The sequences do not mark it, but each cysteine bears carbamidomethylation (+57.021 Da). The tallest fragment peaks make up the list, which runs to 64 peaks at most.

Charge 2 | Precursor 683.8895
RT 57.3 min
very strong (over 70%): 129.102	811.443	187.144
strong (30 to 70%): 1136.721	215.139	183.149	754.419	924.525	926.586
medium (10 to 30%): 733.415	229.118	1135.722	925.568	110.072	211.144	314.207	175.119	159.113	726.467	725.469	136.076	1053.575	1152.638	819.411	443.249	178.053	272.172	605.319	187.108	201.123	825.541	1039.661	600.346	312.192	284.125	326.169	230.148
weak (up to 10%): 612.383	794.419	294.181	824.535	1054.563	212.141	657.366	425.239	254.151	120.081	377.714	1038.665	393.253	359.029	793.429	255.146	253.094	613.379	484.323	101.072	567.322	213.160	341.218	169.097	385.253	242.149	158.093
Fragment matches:
mz,ion
175.119,y1+
600.346,y6+
657.366,y7+
754.419,y8+
377.714,y8++
811.443,y9+
924.525,y10+
1053.575,y11+
1152.638,y12+
215.139,b2+
314.207,b3+
443.249,b4+
158.093,y1-NH3+
793.429,y9-H2O+
794.419,y9-NH3+
425.239,b4-H2O+
187.144,a2+
Sequence: TIVEIGPGPGGLTR
Certainty: 99%
Close rivals: nothing close
Modifications: none; Theoretical neutral mass: 1365.7616 Da; Precursor mass error: +2.1 ppm; Intensity explained: 37%; Backbone bonds with an ion: 8 of 13; Source protein: Ribosomal RNA small subunit methyltransferase A (rsmA, N0BB44); Neutral mass: 1365.764 Da; Termini: one end was not made by the enzyme; Order not shown by the fragments: T1-I2, P9-T13

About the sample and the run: The sample under study is from Hyphomicrobium sp. MC8b. The sample: strain: MC8b; material: cells; medium: mineral minimal medium; time: exponential phase; genome: PRJEB40967. Enzyme: trypsin. Data were collected on Q Exactive HF.